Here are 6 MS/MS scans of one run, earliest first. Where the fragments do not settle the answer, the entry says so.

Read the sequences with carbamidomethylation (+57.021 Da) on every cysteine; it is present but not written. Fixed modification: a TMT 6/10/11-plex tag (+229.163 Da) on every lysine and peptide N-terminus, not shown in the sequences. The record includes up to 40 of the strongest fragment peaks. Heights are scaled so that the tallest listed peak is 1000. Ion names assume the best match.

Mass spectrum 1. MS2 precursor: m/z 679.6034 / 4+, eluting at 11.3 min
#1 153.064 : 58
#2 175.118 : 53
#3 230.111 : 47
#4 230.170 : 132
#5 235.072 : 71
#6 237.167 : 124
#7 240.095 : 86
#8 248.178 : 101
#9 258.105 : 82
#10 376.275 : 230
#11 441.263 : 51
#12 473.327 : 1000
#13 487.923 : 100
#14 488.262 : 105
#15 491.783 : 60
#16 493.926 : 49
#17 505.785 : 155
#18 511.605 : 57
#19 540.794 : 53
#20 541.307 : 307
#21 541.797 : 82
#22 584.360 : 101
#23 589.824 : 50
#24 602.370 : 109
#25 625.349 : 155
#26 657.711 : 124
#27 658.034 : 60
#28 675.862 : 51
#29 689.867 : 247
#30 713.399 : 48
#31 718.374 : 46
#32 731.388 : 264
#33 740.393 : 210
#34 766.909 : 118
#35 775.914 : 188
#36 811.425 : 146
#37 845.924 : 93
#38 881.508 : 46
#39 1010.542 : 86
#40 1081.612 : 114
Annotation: no assignments
Peptide matches: not identified

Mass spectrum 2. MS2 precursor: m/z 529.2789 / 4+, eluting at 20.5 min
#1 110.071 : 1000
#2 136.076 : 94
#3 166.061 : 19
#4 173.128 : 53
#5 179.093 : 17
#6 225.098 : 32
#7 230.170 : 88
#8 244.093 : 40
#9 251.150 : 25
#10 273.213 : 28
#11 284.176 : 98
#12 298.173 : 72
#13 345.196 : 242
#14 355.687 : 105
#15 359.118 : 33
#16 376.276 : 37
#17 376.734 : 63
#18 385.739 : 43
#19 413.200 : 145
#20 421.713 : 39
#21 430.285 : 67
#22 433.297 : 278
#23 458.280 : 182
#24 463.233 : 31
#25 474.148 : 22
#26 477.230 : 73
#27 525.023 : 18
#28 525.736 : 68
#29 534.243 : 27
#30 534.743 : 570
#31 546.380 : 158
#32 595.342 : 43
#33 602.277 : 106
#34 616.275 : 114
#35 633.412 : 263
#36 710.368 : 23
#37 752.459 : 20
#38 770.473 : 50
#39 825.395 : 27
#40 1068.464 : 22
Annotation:
mz,ion
376.276,y1
710.368,y4
355.687,y4++
463.233,y6++
345.196,b1
458.280,b2
430.285,a2
525.023,precursor-NH3++++
230.170,whole tag
Peptide matches:
- DLDLREFASQSCSK, probability 0.70
- none of these, probability 0.30

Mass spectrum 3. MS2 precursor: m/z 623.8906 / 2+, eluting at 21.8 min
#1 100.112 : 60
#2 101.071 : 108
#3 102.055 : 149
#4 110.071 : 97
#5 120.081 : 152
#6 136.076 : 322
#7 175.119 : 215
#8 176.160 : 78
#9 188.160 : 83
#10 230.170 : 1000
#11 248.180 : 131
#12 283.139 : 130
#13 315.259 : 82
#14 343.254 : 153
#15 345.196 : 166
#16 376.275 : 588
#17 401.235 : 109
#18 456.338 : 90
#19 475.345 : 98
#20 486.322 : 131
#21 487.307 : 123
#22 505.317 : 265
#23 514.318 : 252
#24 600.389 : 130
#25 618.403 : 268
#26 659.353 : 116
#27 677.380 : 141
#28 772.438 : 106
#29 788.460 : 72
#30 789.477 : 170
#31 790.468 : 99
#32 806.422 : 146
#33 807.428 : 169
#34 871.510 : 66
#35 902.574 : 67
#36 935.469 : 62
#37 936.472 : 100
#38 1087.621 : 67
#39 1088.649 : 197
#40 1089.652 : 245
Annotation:
mz,ion
376.275,y1
475.345,y2
902.574,y6
345.196,b1
659.353,b4
772.438,b5
871.510,b6
230.170,whole tag
Peptide matches:
- DISNIVK, probability 0.65
- none of these, probability 0.35

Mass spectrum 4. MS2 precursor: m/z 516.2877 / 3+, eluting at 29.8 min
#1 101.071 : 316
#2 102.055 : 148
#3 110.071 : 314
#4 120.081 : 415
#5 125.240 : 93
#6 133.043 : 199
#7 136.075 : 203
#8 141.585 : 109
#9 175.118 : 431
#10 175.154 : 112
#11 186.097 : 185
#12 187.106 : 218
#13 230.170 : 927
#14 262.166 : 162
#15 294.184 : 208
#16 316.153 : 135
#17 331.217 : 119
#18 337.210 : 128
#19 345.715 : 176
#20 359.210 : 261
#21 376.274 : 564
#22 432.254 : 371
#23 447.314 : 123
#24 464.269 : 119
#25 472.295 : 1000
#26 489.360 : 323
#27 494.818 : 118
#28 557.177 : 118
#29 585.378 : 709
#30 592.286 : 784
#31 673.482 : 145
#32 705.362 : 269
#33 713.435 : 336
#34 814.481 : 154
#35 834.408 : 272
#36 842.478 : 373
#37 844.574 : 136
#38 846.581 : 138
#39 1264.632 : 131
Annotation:
mz,ion
175.118,y1
432.254,y4
592.286,y5
705.362,y6
834.408,y7
359.210,b1
472.295,b2
585.378,b3
713.435,b4
842.478,b5
331.217,a1
814.481,a5
101.071,immonium Q
102.055,immonium E
133.043,immonium C(cam)
230.170,whole tag
Peptide matches:
- ELLQELCGSLR, probability 0.99
Theoretical neutral mass: 1545.8388 Da; Mass error: +1.6 ppm; Source protein: Cyclin D1 binding protein 1 (CCNDBP1, A0A8V1A5F4); Position in protein: 5-15

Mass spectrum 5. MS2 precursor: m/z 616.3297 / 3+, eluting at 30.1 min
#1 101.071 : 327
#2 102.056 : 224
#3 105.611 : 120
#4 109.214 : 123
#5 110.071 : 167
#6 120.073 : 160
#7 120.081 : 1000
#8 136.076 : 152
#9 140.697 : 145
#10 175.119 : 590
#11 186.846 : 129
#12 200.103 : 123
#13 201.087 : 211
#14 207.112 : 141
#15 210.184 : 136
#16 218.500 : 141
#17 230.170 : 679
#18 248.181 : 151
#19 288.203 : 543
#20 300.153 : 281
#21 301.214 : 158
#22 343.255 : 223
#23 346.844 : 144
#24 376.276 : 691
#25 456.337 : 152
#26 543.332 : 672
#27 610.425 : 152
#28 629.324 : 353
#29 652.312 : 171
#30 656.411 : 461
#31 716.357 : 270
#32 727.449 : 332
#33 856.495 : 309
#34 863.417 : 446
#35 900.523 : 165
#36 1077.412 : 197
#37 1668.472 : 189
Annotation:
mz,ion
175.119,y1
288.203,y2
629.324,y5
716.357,y6
863.417,y7
543.332,b3
656.411,b4
727.449,b5
856.495,b6
201.087,int. AE
101.071,immonium Q
102.056,immonium E
120.081,immonium F
230.170,whole tag
Peptide matches:
- ALELAEQFSPEDIR, probability 0.98
Theoretical neutral mass: 1845.9675 Da; Mass error: -0.1 ppm; Source protein: FAST kinase domain-containing protein 4 (TBRG4, A0A8V1AC66); Position in protein: 250-263

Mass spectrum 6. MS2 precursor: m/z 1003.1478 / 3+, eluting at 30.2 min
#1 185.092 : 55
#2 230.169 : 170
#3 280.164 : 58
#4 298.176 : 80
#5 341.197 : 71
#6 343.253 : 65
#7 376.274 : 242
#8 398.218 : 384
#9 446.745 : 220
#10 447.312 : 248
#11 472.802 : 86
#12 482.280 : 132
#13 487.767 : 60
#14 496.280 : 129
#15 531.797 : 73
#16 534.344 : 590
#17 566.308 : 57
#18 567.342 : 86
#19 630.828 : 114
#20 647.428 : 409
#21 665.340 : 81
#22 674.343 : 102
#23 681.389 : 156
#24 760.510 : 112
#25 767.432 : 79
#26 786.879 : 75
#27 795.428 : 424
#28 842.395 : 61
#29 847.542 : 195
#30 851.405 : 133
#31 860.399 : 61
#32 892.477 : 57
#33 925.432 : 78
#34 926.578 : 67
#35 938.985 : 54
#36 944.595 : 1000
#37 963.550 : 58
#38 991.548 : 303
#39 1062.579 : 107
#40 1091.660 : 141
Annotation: no assignments
Peptide matches: not identified

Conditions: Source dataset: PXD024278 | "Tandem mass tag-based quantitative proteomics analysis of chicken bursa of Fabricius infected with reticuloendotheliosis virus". This sample is of Gallus gallus origin. Recorded for this sample: strain: specific-pathogen-free chicken; material: bursa of Fabricius; fraction: 5. Cleavage enzyme: trypsin. Recorded with HCD fragmentation (instrument: Q Exactive Plus).